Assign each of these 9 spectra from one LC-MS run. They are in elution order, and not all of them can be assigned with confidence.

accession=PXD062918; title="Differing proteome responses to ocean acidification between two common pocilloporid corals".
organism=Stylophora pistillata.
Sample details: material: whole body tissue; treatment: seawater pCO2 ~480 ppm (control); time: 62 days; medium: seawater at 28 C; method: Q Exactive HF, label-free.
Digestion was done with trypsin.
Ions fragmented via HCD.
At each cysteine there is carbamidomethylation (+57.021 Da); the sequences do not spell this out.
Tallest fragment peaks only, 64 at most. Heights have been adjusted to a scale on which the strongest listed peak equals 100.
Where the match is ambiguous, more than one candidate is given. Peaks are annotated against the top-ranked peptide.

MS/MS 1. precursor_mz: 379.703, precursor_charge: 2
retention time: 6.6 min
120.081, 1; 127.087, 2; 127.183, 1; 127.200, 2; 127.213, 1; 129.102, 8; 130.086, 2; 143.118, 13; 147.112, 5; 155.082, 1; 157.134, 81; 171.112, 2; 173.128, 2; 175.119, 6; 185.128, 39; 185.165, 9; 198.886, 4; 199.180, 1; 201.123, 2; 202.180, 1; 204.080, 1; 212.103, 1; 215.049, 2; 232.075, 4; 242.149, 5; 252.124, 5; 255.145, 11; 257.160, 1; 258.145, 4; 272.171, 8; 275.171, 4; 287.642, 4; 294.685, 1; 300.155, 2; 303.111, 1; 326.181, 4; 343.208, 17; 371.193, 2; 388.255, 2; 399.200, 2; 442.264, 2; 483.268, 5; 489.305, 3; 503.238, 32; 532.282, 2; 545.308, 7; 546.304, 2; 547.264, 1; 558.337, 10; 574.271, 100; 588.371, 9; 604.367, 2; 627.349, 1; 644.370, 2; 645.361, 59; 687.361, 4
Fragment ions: 175.119 y1 +R, 272.171 y2 +P, 343.208 y3 +A, 503.238 y4 +C, 252.124 y4++, 574.271 y5 +A, 287.642 y5++, 687.361 y6 +L, 185.128 b2 +AL, 255.145 y2-NH3, 326.181 y3-NH3, 157.134 a2, 371.193 prec-NH3++, 204.080 internal AC-CO, 232.075 internal AC, 303.111 internal ACA
First choice: ALACAPR
Confidence: 99%
Modifications: only the fixed ones | Formula: C31H55N11O9S | Bonds covered: 6 of 6 | From protein: Integrin alpha-9 (ITGA9, A0A2B4RYR4) | Stretches of unproven order: none

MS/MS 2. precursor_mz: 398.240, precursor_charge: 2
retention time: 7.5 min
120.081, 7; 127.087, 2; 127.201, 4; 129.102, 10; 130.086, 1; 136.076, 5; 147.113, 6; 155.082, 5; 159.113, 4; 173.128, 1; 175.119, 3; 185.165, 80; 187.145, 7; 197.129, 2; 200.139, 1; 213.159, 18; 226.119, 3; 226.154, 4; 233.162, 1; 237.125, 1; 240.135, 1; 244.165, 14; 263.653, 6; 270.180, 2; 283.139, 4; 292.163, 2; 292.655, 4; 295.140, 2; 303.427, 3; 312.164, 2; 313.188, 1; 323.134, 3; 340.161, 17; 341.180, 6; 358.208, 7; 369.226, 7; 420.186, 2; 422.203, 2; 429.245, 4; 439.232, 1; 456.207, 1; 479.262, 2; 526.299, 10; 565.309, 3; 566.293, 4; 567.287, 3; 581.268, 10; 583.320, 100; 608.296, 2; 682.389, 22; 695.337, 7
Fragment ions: 147.113 y1 +K, 244.165 y2 +P, 358.208 y3 +N, 429.245 y4 +A, 526.299 y5 +P, 263.653 y5++, 583.320 y6 +G, 292.163 y6++, 682.389 y7 +V, 213.159 b2 +LV, 270.180 b3 +G, 129.102 y1-H2O, 130.086 y1-NH3, 226.154 y2-H2O, 341.180 y3-NH3, 566.293 y6-NH3, 185.165 a2, 127.087 internal GP-CO, 155.082 internal GP, 226.119 internal GPA, 283.139 internal PAN, 340.161 internal GPAN
First choice: LVGPANPK
Confidence: 50%
Next best: IVGPANPK (50%)
These differ only by I and L, which have the same mass.

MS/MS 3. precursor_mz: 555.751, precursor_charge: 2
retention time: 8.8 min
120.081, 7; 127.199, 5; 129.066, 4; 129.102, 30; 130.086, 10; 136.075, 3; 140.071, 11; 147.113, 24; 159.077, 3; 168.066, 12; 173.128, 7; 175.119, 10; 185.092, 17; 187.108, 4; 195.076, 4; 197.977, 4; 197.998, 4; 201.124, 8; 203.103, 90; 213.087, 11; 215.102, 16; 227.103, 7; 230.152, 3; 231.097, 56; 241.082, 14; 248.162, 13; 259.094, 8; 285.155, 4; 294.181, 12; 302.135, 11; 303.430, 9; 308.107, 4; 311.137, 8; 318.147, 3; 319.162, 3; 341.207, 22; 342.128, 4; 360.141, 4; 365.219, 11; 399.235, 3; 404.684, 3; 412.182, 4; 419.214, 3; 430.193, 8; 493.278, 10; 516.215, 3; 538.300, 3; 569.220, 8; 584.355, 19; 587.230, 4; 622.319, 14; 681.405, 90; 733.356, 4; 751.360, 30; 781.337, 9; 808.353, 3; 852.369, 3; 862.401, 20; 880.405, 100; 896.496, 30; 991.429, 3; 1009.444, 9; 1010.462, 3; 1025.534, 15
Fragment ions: 147.113 y1 +K, 294.181 y2 +F, 365.219 y3 +A, 493.278 y4 +Q, 622.319 y5 +E, 751.360 y6 +E, 880.405 y7 +E, 1009.444 y8 +E, 231.097 b2 +TE, 360.141 b3 +E, 129.102 y1-H2O, 130.086 y1-NH3, 733.356 y6-H2O, 862.401 y7-H2O, 991.429 y8-H2O, 213.087 b2-H2O, 342.128 b3-H2O, 203.103 a2, 241.082 internal EE-H2O, 259.094 internal EE, 120.081 immonium F
First choice: TEEEEQAFK
Confidence: 99%
Modifications: none | Formula: C47H71N11O20 | Bonds covered: 8 of 8 | From protein: Rootletin (CROCC, A0A2B4S4W2) | Stretches of unproven order: none

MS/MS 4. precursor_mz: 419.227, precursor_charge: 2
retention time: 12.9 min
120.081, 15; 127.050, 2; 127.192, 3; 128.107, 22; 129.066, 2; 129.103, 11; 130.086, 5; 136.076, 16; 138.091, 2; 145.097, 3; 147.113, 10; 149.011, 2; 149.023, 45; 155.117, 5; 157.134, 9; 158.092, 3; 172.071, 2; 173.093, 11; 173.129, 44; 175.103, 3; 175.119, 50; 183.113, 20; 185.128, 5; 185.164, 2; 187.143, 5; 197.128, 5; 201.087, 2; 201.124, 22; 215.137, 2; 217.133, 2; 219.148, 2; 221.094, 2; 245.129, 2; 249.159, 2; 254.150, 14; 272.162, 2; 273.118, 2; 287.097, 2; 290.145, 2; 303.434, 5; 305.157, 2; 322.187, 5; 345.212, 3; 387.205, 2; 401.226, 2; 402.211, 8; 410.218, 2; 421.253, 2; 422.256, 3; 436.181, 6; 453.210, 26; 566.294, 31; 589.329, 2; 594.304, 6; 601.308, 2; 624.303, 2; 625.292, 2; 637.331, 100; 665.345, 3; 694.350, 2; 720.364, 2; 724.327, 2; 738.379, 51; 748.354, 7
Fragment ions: 175.119 y1 +R, 290.145 y2 +D, 453.210 y3 +Y, 566.294 y4 +L, 637.331 y5 +A, 738.379 y6 +T, 201.124 b2 +VT, 272.162 b3 +A, 158.092 y1-NH3, 273.118 y2-NH3, 436.181 y3-NH3, 720.364 y6-H2O, 183.113 b2-H2O, 254.150 b3-H2O, 173.129 a2, 410.218 prec-H2O++, 145.097 internal TA-CO, 157.134 internal AL-CO, 173.093 internal TA, 185.128 internal AL, 136.076 immonium Y
First choice: VTALYDR
Confidence: 99%
Modifications: none | Formula: C37H60N10O12 | Bonds covered: 6 of 6 | From protein: Pre-mRNA-processing factor 39 (PRPF39, A0A2B4RT34) | Stretches of unproven order: none

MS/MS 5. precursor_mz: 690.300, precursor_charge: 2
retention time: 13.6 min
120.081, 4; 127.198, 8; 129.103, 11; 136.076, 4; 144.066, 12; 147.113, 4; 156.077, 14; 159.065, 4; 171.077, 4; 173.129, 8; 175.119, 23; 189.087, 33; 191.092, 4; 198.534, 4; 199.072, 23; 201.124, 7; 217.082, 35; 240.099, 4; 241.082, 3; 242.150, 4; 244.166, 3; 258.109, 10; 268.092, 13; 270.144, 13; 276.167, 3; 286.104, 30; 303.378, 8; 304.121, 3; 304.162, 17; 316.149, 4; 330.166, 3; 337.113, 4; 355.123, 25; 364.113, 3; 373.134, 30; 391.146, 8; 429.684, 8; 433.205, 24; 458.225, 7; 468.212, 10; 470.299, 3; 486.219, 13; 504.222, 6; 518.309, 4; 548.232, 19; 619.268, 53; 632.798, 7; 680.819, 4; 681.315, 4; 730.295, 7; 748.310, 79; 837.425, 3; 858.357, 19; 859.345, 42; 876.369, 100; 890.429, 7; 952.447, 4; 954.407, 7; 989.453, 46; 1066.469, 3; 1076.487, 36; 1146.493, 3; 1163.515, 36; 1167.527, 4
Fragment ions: 175.119 y1 +R, 304.162 y2 +E, 433.205 y3 +E, 548.232 y4 +D, 619.268 y5 +A, 748.310 y6 +E, 876.369 y7 +Q, 989.453 y8 +L, 1076.487 y9 +S, 1163.515 y10 +S, 217.082 b2 +DT, 391.146 b4 +SS, 730.295 y6-H2O, 858.357 y7-H2O, 859.345 y7-NH3, 429.684 y7-H2O++, 1146.493 y10-NH3, 199.072 b2-H2O, 286.104 b3-H2O, 373.134 b4-H2O, 486.219 b5-H2O, 189.087 a2, 173.129 internal SL-CO, 201.124 internal SL, 240.099 internal QE-H2O, 242.150 internal LQ, 258.109 internal QE, 458.225 internal SLQE
First choice: DTSSLQEADEER
Confidence: 99%
Modifications: none | Formula: C53H86N16O27 | Bonds covered: 10 of 11 | From protein: Nucleoprotein TPR (Tpr, A0A2B4SAK8) | Stretches of unproven order: D1-T2

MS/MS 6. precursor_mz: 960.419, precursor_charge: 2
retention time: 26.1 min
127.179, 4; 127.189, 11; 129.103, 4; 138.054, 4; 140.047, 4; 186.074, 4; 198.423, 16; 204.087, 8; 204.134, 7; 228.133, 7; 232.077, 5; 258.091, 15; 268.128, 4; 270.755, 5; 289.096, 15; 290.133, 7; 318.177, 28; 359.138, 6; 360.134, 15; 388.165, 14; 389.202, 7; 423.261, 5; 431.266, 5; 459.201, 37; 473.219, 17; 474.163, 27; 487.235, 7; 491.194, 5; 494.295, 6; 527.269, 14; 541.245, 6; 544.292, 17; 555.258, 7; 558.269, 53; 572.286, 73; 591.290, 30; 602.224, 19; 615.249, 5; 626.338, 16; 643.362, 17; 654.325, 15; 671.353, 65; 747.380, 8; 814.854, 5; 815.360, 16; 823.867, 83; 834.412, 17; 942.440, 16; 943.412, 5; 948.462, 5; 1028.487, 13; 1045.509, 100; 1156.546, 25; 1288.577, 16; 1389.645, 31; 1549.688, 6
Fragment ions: 204.134 y2 +GK, 318.177 y3 +N, 431.266 y4 +I, 591.290 y5 +C, 747.380 y7 +GV, 834.412 y8 +S, 948.462 y9 +N, 1045.509 y10 +P, 1288.577 y12 +DQ, 1389.645 y13 +T, 1549.688 y14 +C, 823.867 y15++ +P, 129.103 y1-H2O, 1028.487 y10-NH3, 1156.546 y11-NH3, 814.854 y15-H2O++, 815.360 y15-NH3++, 228.133 internal IN, 258.091 internal PC, 359.138 internal TPC, 388.165 internal CIN, 474.163 internal PCTD, 487.235 internal VCIN, 602.224 internal PCTDQ
First choice: DGTPCTDQPNSGVCINGK
Confidence: 99%
Modifications: only the fixed ones | Formula: C75H122N24O31S2 | Bonds covered: 12 of 17 | From protein: A disintegrin and metalloproteinase with thrombospondin motifs 6 (ADAMTS6, A0A2B4RHU9) | Stretches of unproven order: D1-T3, D7-Q8, G12-V13, G17-K18

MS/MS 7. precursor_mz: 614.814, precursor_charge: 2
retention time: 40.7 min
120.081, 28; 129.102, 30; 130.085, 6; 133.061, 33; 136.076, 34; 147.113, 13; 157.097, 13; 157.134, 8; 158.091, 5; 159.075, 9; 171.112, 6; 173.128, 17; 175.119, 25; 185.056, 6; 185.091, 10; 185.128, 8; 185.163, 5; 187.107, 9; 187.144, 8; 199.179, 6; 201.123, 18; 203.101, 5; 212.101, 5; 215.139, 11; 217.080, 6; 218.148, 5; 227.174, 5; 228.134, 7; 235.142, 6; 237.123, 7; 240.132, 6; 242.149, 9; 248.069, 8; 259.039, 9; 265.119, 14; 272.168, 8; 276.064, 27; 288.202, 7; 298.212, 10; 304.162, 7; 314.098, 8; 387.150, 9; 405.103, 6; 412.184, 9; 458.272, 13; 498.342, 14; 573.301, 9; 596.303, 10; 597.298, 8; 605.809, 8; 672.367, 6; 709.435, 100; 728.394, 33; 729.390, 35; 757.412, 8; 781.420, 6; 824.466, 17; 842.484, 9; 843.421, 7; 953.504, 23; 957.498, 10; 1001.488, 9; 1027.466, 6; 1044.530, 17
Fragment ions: 175.119 y1 +R, 272.168 y2 +P, 458.272 y4 +VS, 573.301 y5 +D, 672.367 y6 +V, 729.390 y7 +G, 842.484 y8 +L, 957.498 y9 +D, 1044.530 y10 +S, 185.091 b2 +SP, 387.150 b4 +SD, 158.091 y1-NH3, 824.466 y8-H2O, 157.097 a2, 605.809 prec-H2O++
First choice: SPSDLGVDVSPR
Confidence: 99%
Modifications: none | Formula: C51H85N15O20 | Bonds covered: 9 of 11 | From protein: Electron transfer flavoprotein subunit beta (ETFB, A0A2B4RCM6) | Stretches of unproven order: S1-P2, V9-S10

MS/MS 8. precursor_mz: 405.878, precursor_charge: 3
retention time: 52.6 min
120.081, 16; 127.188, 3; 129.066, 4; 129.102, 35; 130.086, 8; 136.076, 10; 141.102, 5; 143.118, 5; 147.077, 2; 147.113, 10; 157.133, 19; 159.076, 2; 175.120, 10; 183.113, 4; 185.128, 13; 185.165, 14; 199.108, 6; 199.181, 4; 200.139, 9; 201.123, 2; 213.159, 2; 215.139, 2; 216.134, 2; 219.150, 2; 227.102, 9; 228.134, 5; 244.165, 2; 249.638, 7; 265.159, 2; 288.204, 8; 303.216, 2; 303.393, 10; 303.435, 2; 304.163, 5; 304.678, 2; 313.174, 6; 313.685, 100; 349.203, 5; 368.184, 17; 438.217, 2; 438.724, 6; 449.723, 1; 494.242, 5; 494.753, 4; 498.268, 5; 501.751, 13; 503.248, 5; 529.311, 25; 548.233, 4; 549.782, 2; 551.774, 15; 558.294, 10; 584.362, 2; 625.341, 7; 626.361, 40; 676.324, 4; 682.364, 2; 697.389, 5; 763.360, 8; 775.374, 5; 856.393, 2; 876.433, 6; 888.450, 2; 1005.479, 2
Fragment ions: 175.120 y1 +R, 304.163 y2 +E, 548.233 y4 +DE, 676.324 y5 +K, 763.360 y6 +S, 438.724 y7++ +L, 1005.479 y8 +E, 503.248 y8++, 551.774 y9++ +P, 368.184 y9+++, 494.242 y8-H2O++
First choice: IPELSKDEER
Confidence: 90%
Modifications: none | Formula: C51H86N14O20 | Bonds covered: 8 of 9 | From protein: creatine kinase (CKM, A0A2B4RSI9) | Stretches of unproven order: D7-E8

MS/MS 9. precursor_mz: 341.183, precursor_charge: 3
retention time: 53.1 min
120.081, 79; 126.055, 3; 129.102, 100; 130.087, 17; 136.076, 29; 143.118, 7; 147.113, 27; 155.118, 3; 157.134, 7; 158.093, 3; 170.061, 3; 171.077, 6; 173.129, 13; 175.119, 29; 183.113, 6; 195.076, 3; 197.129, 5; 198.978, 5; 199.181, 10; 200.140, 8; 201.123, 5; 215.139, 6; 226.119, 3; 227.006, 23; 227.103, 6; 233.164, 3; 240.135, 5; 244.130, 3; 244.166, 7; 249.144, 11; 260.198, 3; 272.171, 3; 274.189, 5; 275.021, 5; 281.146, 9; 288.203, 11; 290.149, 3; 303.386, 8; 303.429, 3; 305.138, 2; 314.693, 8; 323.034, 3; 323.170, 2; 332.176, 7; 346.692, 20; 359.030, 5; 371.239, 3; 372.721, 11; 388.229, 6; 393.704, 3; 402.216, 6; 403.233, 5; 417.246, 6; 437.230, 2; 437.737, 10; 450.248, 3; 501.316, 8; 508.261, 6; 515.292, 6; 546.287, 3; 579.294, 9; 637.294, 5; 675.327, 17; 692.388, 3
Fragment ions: 175.119 y1 +R, 288.203 y2 +L, 417.246 y3 +E, 546.287 y4 +E, 675.327 y5 +E, 402.216 y6++ +K, 437.737 y7++ +A, 158.093 y1-NH3, 393.704 y6-NH3++, 120.081 immonium F
First choice: FAKEEELR
Confidence: 90%
Modifications: none | Formula: C45H72N12O15 | Bonds covered: 7 of 7 | Stretches of unproven order: none